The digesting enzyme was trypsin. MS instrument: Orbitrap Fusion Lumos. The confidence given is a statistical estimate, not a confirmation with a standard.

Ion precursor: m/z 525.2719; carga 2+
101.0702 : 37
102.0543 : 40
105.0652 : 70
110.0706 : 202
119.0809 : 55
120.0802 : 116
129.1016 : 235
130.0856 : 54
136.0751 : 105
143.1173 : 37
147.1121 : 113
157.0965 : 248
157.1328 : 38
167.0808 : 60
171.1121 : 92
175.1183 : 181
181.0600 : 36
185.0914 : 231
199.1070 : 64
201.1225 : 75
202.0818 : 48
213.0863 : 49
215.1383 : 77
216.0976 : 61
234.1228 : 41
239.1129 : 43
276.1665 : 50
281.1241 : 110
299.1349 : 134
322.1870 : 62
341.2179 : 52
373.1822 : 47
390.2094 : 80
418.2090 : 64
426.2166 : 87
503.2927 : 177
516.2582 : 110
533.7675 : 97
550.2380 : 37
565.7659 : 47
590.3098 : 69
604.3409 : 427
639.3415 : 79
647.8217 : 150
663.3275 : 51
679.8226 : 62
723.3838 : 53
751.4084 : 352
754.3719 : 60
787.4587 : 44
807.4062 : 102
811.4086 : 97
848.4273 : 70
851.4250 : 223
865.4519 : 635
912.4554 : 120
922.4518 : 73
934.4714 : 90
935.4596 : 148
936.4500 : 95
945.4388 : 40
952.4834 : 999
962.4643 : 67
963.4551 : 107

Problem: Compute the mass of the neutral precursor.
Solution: From (m/z − 1.00728) × 2 we get 1048.529 Da.

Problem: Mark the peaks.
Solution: 952.48 y8 | 865.45 y7 | 604.34 y5 | 751.41 y6 | 157.10 a2 | 185.09 b2 | 175.12 y1 | 503.29 y4 | 935.46 y8-NH3 | 299.13 b3 | 120.08 imm. F | 281.12 b3-H2O | 934.47 y8-H2O | 390.21 y3 | 215.14 internal TI | 848.43 y7-NH3 | 216.10 internal NT | 167.08 b2-H2O | 276.17 y2 | 202.08 internal SN | 373.18 y3-NH3

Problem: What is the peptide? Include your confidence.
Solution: PSNFTINTR
Confidence: 99%

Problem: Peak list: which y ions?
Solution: y1, y2, y3, y4, y5, y6, y7 and y8.

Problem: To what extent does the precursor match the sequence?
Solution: The calculated m/z is 525.2724, so the error is -0.9 ppm.

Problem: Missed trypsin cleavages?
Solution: Missed cleavages: none.

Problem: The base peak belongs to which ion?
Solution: The annotation at m/z 952.4834 is y8, which stands for the last 8 residues (SNFTINTR), charge 1+.